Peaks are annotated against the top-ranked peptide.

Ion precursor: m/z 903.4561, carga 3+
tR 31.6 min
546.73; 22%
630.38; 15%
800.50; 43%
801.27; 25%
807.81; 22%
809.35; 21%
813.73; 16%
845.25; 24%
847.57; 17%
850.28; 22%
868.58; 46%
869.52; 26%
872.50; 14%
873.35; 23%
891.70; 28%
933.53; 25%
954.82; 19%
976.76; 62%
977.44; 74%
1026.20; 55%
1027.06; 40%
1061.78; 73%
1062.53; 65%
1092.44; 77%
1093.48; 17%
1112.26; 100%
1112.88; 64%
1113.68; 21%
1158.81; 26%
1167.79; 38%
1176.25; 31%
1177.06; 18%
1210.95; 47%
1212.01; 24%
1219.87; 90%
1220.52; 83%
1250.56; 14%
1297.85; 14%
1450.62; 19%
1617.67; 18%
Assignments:
mz,ion
800.50,y7
933.53,y15^2+
977.44,y16^2+ +S
1112.26,y19^2+ +TAV
1219.87,y21^2+ +SQ
813.73,y21^3+
873.35,b16^2+
954.82,b17^2+ +Y
Match: LGVSQTAVSQWETDKN[Deamidated]YPDINTIK - 50%; alternatively LGVSQTAVSQ[Deamidated]WETDKNYPDINTIK - 20%; alternatively something unlisted - 30%
Too few site-determining ions to place the modification firmly.

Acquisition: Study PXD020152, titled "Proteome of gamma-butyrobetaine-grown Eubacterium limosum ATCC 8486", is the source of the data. The specimen is from Eubacterium limosum. Cells lysed (RIPA, urea/thiourea), TCA precipitated, reduced, alkylated, trypsin digested; online 2D LC (high-pH C18 in 8 fractions, then low-pH C18) on Orbitrap Fusion, data-dependent MS/MS. Conditions of this sample: strain: ATCC 8486; genome: CP019962.1; material: cells; treatment: gamma-butyrobetaine as growth substrate; dose: 50 mM; medium: defined anaerobic low salt medium. Protein cleavage by trypsin. The instrument in this experiment was Orbitrap Fusion. Fragment tolerance: 0.5 m/z.